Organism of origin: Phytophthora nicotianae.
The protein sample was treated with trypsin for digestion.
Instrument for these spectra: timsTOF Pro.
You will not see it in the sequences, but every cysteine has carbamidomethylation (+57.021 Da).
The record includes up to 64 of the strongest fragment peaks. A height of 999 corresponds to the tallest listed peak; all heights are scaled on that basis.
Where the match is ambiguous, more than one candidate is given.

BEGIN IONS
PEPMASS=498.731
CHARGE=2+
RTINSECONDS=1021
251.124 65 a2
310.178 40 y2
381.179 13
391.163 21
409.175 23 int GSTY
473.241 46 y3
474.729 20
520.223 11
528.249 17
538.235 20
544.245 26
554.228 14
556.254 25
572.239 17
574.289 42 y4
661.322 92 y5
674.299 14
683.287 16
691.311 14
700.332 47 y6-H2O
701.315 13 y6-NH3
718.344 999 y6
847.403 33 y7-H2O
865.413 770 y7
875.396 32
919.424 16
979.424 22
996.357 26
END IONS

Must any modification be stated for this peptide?
No.

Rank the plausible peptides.
MFGSTYYK
Confidence: 0.99

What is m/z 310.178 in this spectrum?
m/z 310.178 corresponds to y2, i.e. the last 2 residues (YK), charge 1+.